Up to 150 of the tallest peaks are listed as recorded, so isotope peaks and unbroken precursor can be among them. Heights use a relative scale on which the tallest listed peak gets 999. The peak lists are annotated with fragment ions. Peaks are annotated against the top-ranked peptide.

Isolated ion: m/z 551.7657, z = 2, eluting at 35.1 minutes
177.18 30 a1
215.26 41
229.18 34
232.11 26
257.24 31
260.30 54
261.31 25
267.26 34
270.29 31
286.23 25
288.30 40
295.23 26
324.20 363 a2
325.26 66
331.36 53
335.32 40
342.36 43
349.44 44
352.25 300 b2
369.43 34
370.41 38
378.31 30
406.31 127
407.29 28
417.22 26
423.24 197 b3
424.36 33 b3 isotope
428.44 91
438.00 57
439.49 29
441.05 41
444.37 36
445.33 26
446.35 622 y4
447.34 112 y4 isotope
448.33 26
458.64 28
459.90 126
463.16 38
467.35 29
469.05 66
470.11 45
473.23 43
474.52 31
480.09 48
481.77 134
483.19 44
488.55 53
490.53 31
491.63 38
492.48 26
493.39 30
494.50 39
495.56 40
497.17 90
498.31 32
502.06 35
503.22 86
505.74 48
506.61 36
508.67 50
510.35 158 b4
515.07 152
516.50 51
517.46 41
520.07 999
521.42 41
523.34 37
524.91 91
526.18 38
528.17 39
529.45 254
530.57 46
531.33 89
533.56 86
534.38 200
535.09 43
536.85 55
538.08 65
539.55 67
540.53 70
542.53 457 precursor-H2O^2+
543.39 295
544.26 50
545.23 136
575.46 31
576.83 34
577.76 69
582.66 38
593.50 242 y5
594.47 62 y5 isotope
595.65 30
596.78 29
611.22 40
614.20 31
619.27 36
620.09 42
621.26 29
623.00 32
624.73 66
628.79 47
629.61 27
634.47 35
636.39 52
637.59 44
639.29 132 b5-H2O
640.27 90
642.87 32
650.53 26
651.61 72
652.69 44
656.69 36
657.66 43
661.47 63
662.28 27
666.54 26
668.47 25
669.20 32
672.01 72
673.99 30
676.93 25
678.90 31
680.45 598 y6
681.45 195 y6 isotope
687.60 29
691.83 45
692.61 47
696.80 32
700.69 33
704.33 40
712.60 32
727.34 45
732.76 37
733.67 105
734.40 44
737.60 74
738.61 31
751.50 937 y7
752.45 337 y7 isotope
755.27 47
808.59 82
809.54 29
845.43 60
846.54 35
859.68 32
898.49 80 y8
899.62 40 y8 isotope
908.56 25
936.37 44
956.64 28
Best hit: (+57.02)-M(+15.99)FASFPTTK
Estimated confidence: probable
Monoisotopic mass: 1101.5165 Da
Matched intensity: 39%
Backbone bonds with an ion: 5 of 8
Measured neutral mass: 1101.517 Da
Order not shown by the fragments: P6-K9

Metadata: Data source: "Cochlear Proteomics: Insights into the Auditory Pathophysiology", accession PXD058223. Species of origin: Mus musculus. Sample conditions: strain: BALB/c; material: cochlea. Proteins were subjected to digestion with trypsin. Which instrument and fragmentation? LTQ Orbitrap Velos and CID. MS2 resolution: low (0.5 m/z tolerance).